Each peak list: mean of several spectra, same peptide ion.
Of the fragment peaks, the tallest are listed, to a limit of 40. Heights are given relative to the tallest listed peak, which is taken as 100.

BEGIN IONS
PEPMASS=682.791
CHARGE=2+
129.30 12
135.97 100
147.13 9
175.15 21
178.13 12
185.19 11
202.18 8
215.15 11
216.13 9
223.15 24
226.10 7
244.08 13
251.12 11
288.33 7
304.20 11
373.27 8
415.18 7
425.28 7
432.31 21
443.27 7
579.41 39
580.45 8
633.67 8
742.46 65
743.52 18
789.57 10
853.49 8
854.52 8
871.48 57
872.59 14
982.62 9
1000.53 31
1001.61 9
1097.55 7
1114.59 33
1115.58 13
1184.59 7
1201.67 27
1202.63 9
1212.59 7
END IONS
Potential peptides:
- YSNEEYFQER, firm
Modifications: none
Calculated mass: 1363.5681 Da
Explained intensity: 63%
Bond coverage: 9 of 9
Order not fixed by the main ion series: none
Assignments:
m/z 175.15: y_1
m/z 223.15: a_2
m/z 251.12: b_2
m/z 304.20: y_2
m/z 415.18: y_3-NH3
m/z 432.31: y_3
m/z 579.41: y_4
m/z 580.45: y_4 M+1
m/z 742.46: y_5
m/z 743.52: y_5 M+1
m/z 853.49: y_6-H2O
m/z 871.48: y_6
m/z 872.59: y_6 M+1
m/z 1000.53: y_7
m/z 1001.61: y_7 M+1
m/z 1097.55: y_8-NH3
m/z 1114.59: y_8
m/z 1115.58: y_8 M+1
m/z 1184.59: y_9-NH3
m/z 1201.67: y_9
m/z 1202.63: y_9 M+1

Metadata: Species: Zea mays. The experiment used HCD for fragmentation. Expect fragment mass errors of up to 0.5 m/z.